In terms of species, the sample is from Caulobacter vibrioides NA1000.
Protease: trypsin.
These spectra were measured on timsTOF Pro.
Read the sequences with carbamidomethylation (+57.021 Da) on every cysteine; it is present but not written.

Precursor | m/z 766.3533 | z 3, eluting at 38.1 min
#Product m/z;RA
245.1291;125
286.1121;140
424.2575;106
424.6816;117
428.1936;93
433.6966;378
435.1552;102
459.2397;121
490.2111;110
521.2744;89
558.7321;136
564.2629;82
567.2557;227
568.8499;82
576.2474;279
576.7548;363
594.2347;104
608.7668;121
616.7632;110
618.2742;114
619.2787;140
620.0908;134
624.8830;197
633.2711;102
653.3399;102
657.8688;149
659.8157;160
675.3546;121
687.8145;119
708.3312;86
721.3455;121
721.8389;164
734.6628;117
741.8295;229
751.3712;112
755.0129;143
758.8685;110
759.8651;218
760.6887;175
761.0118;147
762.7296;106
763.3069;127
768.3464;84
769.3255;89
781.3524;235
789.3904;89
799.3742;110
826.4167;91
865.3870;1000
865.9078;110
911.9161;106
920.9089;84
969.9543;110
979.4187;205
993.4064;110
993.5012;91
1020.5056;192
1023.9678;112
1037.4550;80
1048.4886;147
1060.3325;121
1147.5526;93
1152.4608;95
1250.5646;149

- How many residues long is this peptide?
  A total of 20 residues.

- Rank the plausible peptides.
  LMNVCYGPLVNGNPNSPYCK [99%]

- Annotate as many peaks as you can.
  245.1291: b2
286.1121: int NGN
424.2575: int PLVN
424.6816: y7-NH3^2
490.2111: y8^2
567.2557: y4
616.7632: y11-NH3^2
618.2742: b5
721.3455: y13-H2O^2
721.8389: y13-NH3^2
758.8685: y14^2
760.6887: parent-NH3^3
768.3464: y6
781.3524: b6
865.3870: y7
911.9161: y16-NH3^2
969.9543: y17^2
979.4187: y8
1048.4886: b9
1147.5526: b10

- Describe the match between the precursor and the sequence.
  Error in ppm: -2.5 (calculated m/z 766.3552).